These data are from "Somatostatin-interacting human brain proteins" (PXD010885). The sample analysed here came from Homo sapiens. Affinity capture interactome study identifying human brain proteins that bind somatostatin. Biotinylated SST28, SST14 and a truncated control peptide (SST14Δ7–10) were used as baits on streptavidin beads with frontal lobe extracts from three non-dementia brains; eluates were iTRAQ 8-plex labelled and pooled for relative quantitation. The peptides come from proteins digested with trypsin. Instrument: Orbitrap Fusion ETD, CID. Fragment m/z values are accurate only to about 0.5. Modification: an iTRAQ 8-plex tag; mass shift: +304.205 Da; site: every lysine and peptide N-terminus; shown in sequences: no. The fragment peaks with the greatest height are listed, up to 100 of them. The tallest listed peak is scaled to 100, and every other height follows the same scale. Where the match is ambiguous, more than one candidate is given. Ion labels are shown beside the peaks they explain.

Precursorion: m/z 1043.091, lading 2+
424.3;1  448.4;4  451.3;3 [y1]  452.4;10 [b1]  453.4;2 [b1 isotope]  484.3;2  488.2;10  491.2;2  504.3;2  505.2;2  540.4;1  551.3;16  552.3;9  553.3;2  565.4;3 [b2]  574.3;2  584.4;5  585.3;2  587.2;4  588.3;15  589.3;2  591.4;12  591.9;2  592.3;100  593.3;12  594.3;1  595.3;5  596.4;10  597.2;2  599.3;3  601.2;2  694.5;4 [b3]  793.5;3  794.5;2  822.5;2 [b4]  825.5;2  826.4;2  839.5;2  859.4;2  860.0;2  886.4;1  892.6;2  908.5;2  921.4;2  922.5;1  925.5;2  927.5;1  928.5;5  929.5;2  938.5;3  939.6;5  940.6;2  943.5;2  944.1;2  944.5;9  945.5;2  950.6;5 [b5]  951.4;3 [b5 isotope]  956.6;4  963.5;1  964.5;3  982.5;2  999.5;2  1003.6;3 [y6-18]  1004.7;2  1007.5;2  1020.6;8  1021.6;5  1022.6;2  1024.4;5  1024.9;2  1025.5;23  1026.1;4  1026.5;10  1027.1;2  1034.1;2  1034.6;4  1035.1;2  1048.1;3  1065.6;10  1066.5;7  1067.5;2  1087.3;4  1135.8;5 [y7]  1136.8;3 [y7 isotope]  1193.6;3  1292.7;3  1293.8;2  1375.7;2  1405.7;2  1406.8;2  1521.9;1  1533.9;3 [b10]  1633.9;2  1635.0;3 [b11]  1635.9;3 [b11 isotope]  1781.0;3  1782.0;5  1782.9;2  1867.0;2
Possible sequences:
1. FLEQQNQVLETK	fairly confident
Modified residues: only the fixed ones | Bonds covered: 7 of 11 | Precursor neutral mass: 2084.167 Da | Order taken from the database: N6-E10